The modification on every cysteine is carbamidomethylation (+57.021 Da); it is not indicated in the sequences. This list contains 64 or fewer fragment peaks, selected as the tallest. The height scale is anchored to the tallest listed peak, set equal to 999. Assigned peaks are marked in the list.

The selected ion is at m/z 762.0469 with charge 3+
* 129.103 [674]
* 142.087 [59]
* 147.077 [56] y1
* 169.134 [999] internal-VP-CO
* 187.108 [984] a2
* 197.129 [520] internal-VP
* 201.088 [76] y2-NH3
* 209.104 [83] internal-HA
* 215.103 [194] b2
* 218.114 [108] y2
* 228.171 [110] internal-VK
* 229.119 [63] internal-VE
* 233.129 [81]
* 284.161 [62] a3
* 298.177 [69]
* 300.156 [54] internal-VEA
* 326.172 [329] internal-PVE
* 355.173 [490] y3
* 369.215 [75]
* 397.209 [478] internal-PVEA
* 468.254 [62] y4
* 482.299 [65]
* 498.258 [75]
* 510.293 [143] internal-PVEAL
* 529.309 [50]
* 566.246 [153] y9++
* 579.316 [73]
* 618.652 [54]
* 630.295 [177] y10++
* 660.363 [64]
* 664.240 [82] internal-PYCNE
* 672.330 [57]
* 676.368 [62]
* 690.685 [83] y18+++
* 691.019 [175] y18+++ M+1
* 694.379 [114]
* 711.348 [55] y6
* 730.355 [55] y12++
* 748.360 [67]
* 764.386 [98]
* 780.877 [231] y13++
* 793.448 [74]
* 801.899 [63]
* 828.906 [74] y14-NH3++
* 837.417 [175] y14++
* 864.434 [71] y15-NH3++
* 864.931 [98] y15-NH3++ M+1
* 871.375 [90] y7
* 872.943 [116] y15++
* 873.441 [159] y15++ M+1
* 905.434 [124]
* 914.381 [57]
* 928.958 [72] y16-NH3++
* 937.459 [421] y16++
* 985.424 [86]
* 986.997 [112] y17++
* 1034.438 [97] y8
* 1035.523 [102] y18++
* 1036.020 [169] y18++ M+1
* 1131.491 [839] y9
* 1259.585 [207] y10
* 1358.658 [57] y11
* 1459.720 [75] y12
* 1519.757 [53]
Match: DVPVEALTTVKPYCNEIHAQ - 99%
PTMs: only the fixed ones; Monoisotopic mass: 2283.1205 Da; Intensity explained: 80%; Backbone bonds with an ion: 17 of 19; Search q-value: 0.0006; Peptide ends: one end was not made by the enzyme

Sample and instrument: Protein digestion was performed with Asp-N. The fragmentation method was HCD, and the measurements were made on Orbitrap Exploris 480.